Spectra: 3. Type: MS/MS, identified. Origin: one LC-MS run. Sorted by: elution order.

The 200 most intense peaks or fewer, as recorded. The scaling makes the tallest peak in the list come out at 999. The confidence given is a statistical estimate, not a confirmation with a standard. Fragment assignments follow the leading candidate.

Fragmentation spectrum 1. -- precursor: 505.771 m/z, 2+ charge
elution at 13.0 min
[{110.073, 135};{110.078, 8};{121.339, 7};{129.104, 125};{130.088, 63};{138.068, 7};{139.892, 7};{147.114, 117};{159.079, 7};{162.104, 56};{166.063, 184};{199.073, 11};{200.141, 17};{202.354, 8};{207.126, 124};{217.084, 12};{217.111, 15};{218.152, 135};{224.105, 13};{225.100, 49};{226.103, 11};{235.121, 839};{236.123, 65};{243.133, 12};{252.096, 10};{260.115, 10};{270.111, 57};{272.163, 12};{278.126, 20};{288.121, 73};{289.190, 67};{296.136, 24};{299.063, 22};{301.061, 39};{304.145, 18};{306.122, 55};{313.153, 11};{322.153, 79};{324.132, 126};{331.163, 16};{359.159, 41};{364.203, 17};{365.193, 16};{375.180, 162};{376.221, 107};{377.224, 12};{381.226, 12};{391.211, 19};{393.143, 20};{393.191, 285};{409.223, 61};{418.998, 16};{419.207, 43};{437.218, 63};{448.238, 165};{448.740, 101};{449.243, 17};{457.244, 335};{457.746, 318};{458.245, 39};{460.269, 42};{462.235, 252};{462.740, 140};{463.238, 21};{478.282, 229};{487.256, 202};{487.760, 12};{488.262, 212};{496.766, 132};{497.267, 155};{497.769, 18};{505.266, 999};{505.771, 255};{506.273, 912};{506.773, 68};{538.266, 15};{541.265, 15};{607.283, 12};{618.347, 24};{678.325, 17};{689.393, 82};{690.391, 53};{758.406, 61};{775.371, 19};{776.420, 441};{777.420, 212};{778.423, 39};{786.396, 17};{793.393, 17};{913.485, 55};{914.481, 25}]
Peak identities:
ion	m/z
y1	147.11
y2	218.15
y3	289.19
y4	376.22
y6	618.35
y7	689.39
y8	776.42
y9	913.49
y9++	457.24
b2	235.12
b3	322.15
b4	393.19
b8	793.39
y1-H2O	129.10
y1-NH3	130.09
y2-H2O	200.14
y3-NH3	272.16
y5-H2O	487.26
y8-H2O	758.41
y9-H2O++	448.24
b2-H2O	217.11
b3-H2O	304.15
b4-H2O	375.18
b5-H2O	488.26
b8-H2O	775.37
a2	207.13
a4	365.19
prec-H2O++	496.77
prec++	505.77
internal SA	159.08
internal ES-H2O	199.07
internal ES	217.08
internal HS	225.10
internal ESA-H2O	270.11
internal HSA-H2O	278.13
internal ESA	288.12
internal HSA	296.14
internal ESAA	359.16
internal HSAL	409.22
immonium H	110.07
internal HS isotope	226.10
b2 isotope	236.12
y4 isotope	377.22
y9-H2O++ isotope	448.74
y9-H2O++ 2nd isotope	449.24
y9++ isotope	457.75
y9++ 2nd isotope	458.25
prec-H2O++ isotope	497.27
prec-H2O++ 2nd isotope	497.77
y7 isotope	690.39
y8 isotope	777.42
y8 2nd isotope	778.42
y9 isotope	914.48
Rank 1: PHSALESAAK (firm, 99%)
Formula: C43H71N13O15; Cleavages seen: 8 of 9; Order not shown by the fragments: L5-E6

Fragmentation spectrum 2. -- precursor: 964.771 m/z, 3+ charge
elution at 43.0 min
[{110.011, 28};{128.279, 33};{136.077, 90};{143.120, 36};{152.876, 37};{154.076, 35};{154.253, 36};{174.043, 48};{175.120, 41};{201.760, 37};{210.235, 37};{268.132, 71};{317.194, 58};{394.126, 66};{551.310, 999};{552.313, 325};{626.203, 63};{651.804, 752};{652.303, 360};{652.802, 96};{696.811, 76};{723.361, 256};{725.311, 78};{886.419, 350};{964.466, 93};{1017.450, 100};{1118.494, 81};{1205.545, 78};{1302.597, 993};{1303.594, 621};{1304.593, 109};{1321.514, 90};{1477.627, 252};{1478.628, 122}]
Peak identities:
ion	m/z
y1	175.12
y3	317.19
y5	551.31
y7	723.36
y8	886.42
y9	1017.45
y10	1118.49
y11	1205.55
y12	1302.60
y12++	651.80
b3	394.13
b12	1321.51
b14	1477.63
immonium Y	136.08
y5 isotope	552.31
y12++ isotope	652.30
y12++ 2nd isotope	652.80
y12 isotope	1303.59
y12 2nd isotope	1304.59
b14 isotope	1478.63
Rank 1: YDDLPHYGGMDGVGIPSTMYGDPHAAR (good, 90%)
Formula: C126H182N34O41S2; Cleavages seen: 12 of 26; Order not shown by the fragments: Y1-D3, L4-G12, V13-G14, G21-D22, P23-H24

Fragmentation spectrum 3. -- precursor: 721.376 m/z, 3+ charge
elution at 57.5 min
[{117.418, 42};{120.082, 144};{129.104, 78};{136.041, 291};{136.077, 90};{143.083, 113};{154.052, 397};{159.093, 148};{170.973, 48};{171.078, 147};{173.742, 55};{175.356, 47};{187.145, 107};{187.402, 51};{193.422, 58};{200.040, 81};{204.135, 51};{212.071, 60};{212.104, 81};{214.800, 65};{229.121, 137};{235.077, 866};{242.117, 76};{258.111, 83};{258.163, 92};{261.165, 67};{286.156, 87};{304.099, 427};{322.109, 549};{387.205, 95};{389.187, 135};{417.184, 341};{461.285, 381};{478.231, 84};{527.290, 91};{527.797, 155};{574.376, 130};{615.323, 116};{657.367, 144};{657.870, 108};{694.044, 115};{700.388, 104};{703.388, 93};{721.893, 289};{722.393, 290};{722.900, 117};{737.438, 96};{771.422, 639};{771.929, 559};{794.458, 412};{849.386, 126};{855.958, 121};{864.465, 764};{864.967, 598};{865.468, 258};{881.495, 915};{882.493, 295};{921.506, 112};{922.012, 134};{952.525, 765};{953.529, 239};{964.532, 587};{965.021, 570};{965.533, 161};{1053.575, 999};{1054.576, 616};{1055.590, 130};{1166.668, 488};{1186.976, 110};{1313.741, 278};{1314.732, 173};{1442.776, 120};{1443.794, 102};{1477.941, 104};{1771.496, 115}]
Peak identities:
ion	m/z
y4	461.29
y5	574.38
y6	737.44
y7	794.46
y8	881.50
y9	952.53
y10	1053.58
y10++	527.29
y11	1166.67
y12	1313.74
y12++	657.37
y13	1442.78
y14++	771.42
y15++	864.47
y17++	964.53
b2	235.08
b3	322.11
b7	849.39
y1-H2O	129.10
y15-NH3++	855.96
b2-CH4SO	171.08
b3-CH4SO	258.11
b3-H2O	304.10
b4-H2O	417.18
internal VE	229.12
internal WV-CO	258.16
internal WV	286.16
internal SLW	387.21
immonium F	120.08
immonium Y	136.08
immonium W	159.09
y12++ isotope	657.87
y14++ isotope	771.93
y15++ isotope	864.97
y15++ 2nd isotope	865.47
y8 isotope	882.49
y9 isotope	953.53
y10 isotope	1054.58
Rank 1: SM(ox)SLWVEFITASGYLSARK (firm, 99%)
Formula: C98H152N24O29S; Cleavages seen: 14 of 18; Order not shown by the fragments: S1-M2, S16-K19

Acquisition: organism=Homo sapiens. Digestion: trypsin. Note that fragmentation was by HCD.